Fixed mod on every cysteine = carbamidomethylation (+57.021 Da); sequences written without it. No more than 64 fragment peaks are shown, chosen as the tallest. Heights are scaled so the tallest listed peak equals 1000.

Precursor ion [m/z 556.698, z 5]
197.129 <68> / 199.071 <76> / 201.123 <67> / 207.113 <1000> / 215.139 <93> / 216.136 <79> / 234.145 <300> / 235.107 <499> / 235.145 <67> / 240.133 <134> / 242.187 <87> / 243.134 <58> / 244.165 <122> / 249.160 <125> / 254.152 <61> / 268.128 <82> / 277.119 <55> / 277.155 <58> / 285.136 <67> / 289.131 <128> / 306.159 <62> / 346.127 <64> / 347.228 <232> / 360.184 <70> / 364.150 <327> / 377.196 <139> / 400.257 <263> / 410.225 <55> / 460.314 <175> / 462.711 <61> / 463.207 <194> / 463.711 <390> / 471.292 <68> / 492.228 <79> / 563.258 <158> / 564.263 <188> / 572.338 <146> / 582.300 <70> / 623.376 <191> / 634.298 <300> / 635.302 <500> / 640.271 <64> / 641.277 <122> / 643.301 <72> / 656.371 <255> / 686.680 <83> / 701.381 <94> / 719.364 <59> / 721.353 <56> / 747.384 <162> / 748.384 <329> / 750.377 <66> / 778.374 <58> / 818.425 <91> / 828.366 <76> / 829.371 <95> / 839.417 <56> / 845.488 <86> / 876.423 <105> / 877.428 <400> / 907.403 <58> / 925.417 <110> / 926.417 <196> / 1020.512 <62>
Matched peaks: y2 at 234.145; y3 at 347.228; y4 at 460.314; y5 at 623.376; b3 at 268.128; b19^3+ at 686.680; y2-H2O at 216.136; b7-H2O at 748.384; b19-H2O^2+ at 1020.512; a3 at 240.133
First choice: GQ[-17.0265]VLCKPGSIKPHTHFTGEVYILSK
Conf.: 35%
Measured neutral mass: 2778.454 Da

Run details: The sample was taken from Cupriavidus metallidurans CH34. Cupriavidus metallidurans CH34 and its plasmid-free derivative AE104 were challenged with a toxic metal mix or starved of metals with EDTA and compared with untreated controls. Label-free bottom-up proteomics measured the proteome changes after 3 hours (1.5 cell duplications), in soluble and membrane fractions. Experimental condition: medium: Tris-buffered mineral salt medium with sodium gluconate. The sample was digested using trypsin. The mass spectrometer used was Orbitrap Exploris 480, with HCD as the fragmentation method.